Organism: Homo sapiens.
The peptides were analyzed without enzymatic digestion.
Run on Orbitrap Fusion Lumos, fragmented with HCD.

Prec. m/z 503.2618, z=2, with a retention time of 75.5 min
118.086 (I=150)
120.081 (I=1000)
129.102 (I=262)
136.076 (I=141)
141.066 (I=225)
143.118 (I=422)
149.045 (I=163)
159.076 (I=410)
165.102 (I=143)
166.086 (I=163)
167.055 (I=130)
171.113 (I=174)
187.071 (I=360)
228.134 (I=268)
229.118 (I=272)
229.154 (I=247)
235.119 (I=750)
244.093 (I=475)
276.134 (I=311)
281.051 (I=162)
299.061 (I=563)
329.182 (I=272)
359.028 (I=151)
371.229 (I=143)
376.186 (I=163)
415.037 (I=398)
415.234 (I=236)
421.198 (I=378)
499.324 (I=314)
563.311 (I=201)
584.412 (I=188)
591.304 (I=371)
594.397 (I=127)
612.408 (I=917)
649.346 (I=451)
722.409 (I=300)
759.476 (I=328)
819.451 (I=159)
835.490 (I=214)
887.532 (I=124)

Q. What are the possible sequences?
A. GEGLPHWPL (high, 99%)

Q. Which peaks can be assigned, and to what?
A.
229.154	y2
415.234	y3
649.346	y5
819.451	y7
187.071	b2
244.093	b3
159.076	a2
Looks chimeric with: KIGSIIFQV, charge 2, m/z 502.81; its peaks: y1 118.086, b5 499.324, b6 612.408, b7 759.476, b8 887.532